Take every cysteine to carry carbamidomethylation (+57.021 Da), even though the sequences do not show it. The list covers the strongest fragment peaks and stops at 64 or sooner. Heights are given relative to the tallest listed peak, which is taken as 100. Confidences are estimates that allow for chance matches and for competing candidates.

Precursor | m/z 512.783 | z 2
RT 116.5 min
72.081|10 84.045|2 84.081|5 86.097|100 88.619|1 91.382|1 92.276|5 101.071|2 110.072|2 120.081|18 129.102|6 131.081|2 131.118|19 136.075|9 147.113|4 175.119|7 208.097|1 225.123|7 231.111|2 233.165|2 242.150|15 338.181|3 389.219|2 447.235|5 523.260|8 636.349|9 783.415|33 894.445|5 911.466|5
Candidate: IQFLNAYR
Confidence: high, 99%
Chemical formula: C48H73N13O12 | Calculated monoisotopic mass: 1023.5502 Da | Explained intensity: 77% | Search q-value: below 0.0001 | Protein match: RL8, ribosomal protein 8 (RL8, B8CCN2) | Neutral mass: 1023.551 Da | Order taken from the database: N5-A6
Peak identities:
immonium L/I 86.097
y6 783.415
immonium F 120.081
b2 242.150
immonium Y 136.075
y5 636.349
y4 523.260
b2-17 225.123
y1 175.119
y7-17 894.445
y7 911.466
y2 338.181
immonium Q 101.071
b3 389.219
immonium Q-17 84.045

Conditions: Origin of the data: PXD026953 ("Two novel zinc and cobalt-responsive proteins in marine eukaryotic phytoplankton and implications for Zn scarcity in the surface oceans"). Experimental condition: organism: Thalassiosira pseudonana; strain: CCMP1335; material: whole cells; treatment: zinc added (no cobalt); time: log phase; medium: EDTA-buffered trace metal seawater medium. Digested with trypsin. Acquired on Q Exactive.